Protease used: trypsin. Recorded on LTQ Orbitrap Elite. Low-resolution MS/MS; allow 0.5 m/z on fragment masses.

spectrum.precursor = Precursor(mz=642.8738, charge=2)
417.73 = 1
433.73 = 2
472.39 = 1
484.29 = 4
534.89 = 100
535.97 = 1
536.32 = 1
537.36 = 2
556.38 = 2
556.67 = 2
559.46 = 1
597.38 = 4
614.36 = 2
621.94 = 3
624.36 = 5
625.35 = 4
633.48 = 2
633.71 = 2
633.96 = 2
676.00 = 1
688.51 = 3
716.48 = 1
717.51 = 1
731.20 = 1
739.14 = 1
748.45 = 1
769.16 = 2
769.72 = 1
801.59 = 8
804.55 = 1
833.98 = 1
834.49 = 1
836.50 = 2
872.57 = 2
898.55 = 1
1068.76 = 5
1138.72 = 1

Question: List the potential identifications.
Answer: TDPGLLESVLLK (high, 99%)

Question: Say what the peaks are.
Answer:
484.29: b5
534.89: y10++
597.38: b6
688.51: y6
801.59: y7
1068.76: y10

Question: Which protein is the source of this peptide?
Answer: UDP-N-acetylglucosamine 1-carboxyvinyltransferase (murA, A0A1E7YMI6), residues 255 to 266; it is shared, with other genes numbering 1.

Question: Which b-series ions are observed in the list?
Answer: b5 and b6.

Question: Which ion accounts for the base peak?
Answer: For m/z 534.89, the assignment is y10++: the last 10 residues (PGLLESVLLK), charge 2+.

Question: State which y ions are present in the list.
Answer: y6, y7 and y10.